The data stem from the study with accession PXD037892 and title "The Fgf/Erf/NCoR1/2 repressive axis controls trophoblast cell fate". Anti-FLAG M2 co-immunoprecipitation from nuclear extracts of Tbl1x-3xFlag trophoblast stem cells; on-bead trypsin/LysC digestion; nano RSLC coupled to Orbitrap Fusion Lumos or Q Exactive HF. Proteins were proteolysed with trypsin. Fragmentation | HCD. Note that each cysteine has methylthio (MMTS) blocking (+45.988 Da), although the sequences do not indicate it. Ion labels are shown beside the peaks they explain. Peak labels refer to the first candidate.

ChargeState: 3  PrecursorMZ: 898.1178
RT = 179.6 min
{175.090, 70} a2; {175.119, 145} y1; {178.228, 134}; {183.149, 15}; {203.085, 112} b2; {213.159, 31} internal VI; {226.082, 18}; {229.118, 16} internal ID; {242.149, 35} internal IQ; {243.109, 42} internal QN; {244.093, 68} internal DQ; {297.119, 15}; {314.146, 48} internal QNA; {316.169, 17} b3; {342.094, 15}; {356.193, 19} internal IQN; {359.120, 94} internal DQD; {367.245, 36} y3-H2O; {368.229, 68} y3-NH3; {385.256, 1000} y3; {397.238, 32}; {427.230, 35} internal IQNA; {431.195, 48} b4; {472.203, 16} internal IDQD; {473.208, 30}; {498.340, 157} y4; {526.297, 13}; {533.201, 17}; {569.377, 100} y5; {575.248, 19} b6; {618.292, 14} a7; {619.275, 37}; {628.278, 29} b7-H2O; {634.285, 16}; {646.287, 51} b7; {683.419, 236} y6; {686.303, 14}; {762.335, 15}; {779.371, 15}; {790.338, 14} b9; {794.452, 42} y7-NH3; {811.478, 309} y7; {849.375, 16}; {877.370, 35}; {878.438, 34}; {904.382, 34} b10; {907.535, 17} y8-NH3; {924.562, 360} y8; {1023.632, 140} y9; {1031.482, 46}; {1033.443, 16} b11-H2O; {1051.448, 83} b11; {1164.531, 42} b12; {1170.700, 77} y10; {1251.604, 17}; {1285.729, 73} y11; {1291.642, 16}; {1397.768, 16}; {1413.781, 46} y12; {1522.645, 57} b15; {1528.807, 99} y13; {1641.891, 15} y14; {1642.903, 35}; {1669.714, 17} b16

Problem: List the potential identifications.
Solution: AMIDSGASGNFIDQDFVIQNAIPLR (99%)

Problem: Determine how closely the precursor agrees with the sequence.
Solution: Using the theoretical m/z of 898.1182, one obtains an error of -0.4 ppm.